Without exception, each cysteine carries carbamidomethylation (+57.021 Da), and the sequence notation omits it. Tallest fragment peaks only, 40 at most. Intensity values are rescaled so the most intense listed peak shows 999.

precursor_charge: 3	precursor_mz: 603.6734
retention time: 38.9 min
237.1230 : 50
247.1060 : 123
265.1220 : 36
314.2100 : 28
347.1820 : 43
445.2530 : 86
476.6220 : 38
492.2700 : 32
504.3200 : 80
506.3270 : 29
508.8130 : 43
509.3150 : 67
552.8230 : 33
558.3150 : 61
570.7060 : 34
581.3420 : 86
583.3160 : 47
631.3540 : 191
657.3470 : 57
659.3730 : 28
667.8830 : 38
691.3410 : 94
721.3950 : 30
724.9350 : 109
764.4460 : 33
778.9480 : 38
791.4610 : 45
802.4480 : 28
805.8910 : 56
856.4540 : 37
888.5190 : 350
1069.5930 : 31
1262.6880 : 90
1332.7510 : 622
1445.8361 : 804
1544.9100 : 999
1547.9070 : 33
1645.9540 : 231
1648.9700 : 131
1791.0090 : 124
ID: YTVIATGSKPSSLPFIK
Confidence: 99%
Mods: none | Molecular formula: C85H137N19O24 | Share of listed intensity explained: 71% | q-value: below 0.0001 | Observed mass: 1807.998 Da
Assigned peaks: a2 (237.1230) | b2-H2O (247.1060) | b2 (265.1220) | internal TVI (314.2100) | y4 (504.3200) | y9^2 (508.8130) | y12^2 (631.3540) | y15-NH3^2 (764.4460) | y7 (791.4610) | y8 (888.5190) | y13 (1332.7510) | y14 (1445.8361) | y15 (1544.9100) | y16 (1645.9540)

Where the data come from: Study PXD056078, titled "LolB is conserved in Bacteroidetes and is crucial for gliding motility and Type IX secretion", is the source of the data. Derived from Flavobacterium johnsoniae. Proteins were subjected to digestion with trypsin. Source instrument: timsTOF Pro.